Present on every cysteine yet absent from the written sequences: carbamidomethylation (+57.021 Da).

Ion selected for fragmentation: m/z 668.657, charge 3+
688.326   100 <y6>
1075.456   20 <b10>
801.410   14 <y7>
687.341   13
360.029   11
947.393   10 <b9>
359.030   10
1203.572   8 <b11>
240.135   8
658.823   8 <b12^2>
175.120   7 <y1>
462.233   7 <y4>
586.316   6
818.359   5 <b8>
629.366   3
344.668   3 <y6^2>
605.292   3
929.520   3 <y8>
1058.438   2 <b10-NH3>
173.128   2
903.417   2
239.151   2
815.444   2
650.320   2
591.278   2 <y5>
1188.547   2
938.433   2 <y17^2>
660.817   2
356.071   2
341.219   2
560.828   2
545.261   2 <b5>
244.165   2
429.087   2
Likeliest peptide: KATEDEGSEQKIPEATN(+0.98)R, probable
Modifications: deamidation on N17 | Formula: C81H134N24O35 | Monoisotopic mass: 2002.9443 Da | Bond coverage: 10 of 17 | From protein: Antithrombin-III (SERPINC1, P01008)

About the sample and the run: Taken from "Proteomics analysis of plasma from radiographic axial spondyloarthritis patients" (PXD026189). In terms of species, the sample is from Homo sapiens. Recorded for this sample: material: depleted plasma; treatment: adalimumab; clinical group: axial spondyloarthritis, non-responder. Proteolytic enzyme: trypsin. Instrument of acquisition: Q Exactive HF.